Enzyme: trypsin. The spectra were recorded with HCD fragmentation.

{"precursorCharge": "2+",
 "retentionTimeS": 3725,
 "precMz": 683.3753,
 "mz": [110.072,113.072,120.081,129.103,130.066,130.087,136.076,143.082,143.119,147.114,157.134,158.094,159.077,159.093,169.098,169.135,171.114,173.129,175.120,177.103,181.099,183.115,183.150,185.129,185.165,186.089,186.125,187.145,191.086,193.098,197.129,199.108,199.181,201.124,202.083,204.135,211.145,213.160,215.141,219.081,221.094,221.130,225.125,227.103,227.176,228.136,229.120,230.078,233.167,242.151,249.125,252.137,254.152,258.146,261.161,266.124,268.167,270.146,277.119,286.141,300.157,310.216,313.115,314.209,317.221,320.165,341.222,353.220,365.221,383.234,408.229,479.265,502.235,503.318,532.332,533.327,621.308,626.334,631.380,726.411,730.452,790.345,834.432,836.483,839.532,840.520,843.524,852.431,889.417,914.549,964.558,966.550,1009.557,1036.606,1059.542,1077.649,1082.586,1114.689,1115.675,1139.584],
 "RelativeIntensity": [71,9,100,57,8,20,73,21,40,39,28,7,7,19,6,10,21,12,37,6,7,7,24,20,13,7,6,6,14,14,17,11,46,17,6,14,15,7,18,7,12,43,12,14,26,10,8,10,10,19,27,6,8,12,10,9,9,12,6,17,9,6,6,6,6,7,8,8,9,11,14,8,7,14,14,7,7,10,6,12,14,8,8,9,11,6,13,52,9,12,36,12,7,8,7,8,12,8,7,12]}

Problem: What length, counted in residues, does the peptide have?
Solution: Its length is 13 residues.

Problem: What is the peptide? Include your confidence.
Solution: LLSSIPEFAGFGK
Est. probability: 0.99

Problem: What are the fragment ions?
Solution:
120.081  immonium F
129.103  y1-H2O
130.087  y1-NH3
147.114  y1
186.125  y2-H2O
199.181  a2
204.135  y2
227.176  b2
314.209  b3
383.234  b4-H2O
408.229  y4
479.265  y5
502.235  int PEFAG
626.334  y6
852.431  y8
1139.584  y11
Likely also present: TFASLLVQSGVLK/2 at m/z 681.90, with b2 249.125, b3 320.165, y6 631.380, y7 730.452, y11 1114.689